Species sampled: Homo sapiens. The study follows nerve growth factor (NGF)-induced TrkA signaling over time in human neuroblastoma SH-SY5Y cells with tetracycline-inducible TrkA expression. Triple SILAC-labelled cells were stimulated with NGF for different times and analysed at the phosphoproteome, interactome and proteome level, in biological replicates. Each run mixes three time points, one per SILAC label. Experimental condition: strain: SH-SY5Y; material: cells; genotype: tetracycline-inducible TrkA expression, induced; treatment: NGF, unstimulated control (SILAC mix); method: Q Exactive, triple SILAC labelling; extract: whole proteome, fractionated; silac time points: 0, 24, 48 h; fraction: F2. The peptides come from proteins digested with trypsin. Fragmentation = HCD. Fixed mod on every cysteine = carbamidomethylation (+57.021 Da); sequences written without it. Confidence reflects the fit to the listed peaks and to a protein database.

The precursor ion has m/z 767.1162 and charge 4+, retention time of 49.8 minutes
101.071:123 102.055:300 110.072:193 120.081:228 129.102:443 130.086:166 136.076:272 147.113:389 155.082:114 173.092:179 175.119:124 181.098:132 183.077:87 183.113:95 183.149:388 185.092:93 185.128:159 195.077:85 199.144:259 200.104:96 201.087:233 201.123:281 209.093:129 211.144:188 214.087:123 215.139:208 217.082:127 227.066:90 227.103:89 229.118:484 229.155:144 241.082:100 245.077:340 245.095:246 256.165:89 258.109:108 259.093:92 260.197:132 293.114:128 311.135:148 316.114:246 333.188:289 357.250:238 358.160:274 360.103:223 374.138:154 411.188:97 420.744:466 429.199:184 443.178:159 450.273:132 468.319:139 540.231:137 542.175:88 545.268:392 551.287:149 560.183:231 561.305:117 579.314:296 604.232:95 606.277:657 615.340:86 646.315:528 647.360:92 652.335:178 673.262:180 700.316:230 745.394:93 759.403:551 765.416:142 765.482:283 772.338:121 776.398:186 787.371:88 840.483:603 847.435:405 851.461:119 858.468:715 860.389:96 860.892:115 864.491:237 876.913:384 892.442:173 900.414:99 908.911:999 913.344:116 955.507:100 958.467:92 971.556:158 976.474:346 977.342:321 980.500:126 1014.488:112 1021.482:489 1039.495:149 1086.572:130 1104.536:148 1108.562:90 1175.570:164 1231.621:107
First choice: EPIKEPSEEPLPM[Oxidation]ETEEEDPKEEPIK
Posterior probability: 90%
Other contenders: none found
Formula: C132H209N29O52S; Precursor error: +1.1 ppm; Matched intensity: 34%; Backbone bonds with an ion: 10 of 25; Source protein: Transcription elongation regulator 1 (TCERG1, O14776); Protein positions: 475-500
Explained peaks:
147.113 → y1+
260.197 → y2+
357.250 → y3+
615.340 → y5+
840.483 → y7+
420.744 → y7++
955.507 → y8+
860.389 → y14++
908.911 → y15++
606.277 → y15+++
227.103 → b2+
1039.495 → b9+
129.102 → y1-H2O+
130.086 → y1-NH3+
876.913 → y15-CH4SO++
209.093 → b2-H2O+
450.273 → b4-H2O+
579.314 → b5-H2O+
892.442 → b8-H2O+
1021.482 → b9-H2O+
1231.621 → b11-H2O+
102.055 → a1+
374.138 → int(PM[Oxidation]E)
443.178 → int(EPSE)
540.231 → int(PSEEP)
604.232 → int(PM[Oxidation]ETE)
860.892 → y14++ isotope